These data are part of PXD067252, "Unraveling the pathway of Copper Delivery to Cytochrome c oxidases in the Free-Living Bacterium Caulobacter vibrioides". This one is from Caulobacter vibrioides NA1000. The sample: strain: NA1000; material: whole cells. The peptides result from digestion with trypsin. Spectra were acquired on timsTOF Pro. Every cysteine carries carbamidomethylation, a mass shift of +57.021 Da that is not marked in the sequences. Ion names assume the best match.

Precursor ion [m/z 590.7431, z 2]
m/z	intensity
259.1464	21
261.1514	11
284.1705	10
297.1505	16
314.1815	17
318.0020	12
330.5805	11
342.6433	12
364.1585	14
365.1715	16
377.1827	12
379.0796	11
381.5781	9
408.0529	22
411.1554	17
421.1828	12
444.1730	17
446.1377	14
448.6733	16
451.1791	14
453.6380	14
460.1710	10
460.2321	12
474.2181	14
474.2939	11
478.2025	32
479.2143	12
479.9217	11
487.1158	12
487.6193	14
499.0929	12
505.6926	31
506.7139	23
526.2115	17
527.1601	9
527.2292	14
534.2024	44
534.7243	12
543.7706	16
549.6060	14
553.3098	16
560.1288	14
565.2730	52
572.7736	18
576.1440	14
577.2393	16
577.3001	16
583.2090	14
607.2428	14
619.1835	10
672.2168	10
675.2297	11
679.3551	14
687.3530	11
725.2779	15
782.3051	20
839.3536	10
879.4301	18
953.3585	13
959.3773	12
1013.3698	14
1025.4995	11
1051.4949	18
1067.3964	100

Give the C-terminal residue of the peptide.
K, that is, lysine.

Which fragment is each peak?
261.15 is y(3); 421.18 is y(4); 478.20 is y(5); 725.28 is y(7); 782.31 is y(8); 448.67 is y(10)++; 953.36 is y(11); 505.69 is y(12)++; 1067.40 is y(13); 534.20 is y(13)++; 411.16 is y(9)-H2O++

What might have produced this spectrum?
IGGGGGGCSGCGGK
Estimated probability: 99%
Other candidates: none

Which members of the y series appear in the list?
y3, y4, y5, y7, y8, y10, y11, y12 and y13.

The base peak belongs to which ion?
Identity of m/z 1067.3964: y(13) - the last 13 residues (GGGGGGCSGCGGK), charge 1+.

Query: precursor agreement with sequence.
From the calculated m/z, 590.7453, an error of -3.8 ppm follows.